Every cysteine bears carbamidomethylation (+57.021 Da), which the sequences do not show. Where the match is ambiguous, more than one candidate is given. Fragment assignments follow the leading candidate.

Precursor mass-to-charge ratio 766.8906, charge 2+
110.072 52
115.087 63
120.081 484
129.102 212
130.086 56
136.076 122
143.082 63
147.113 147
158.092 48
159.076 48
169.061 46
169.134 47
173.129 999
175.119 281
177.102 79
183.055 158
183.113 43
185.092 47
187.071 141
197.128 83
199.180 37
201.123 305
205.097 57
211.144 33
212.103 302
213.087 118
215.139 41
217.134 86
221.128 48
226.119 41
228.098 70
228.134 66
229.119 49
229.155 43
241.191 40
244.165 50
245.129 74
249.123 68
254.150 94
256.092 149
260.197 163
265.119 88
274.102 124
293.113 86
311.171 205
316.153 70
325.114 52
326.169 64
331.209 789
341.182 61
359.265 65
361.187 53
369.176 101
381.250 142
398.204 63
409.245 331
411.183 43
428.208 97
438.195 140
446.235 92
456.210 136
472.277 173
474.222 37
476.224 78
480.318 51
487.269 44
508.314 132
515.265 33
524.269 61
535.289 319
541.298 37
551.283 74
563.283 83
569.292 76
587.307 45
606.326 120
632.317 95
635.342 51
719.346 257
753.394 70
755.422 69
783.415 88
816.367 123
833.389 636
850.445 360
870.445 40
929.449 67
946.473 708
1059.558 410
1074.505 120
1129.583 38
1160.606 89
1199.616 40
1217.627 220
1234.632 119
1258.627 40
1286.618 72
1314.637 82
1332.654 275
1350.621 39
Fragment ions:
ion	m/z
y1 +R	175.119
y3 +GV	331.209
y4 +D	446.235
y5 +W	632.317
y6 +S	719.346
y7 +N	833.389
y8 +L	946.473
y9 +L	1059.558
y10 +T	1160.606
y11 +G	1217.627
y12 +D	1332.654
b2 +SL	201.123
b3 +D	316.153
b5 +GT	474.222
b6 +L	587.307
y1-17	158.092
y7-17	816.367
y8-17	929.449
y11-18	1199.616
y12-18	1314.637
b2-18	183.113
b5-18	456.210
b6-18	569.292
a2	173.129
int GT	159.076
int TL-18	197.128
int TL	215.139
int LN	228.134
int LD	229.119
int DGT-18	256.092
int DGT	274.102
Match: SLDGTLLNSWDGVR - low or SIDGTLINSWDGVR - low
These differ only by I and L, which have the same mass.
Measured neutral mass: 1531.767 Da

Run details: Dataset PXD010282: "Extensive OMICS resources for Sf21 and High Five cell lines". Species in the dataset: Spodoptera frugiperda and Trichoplusia ni. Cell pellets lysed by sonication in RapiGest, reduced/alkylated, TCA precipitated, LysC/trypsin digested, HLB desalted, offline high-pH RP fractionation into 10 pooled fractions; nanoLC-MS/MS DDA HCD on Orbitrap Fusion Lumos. Recorded for this sample: strain: Sf21; material: cells; extract: tryptic peptides, high pH reversed-phase prefractionated; method: MaxQuant Andromeda peak list, HCD FTMS. Proteins were subjected to digestion with trypsin. Charge deconvolution was applied to those fragments whose charge was readable.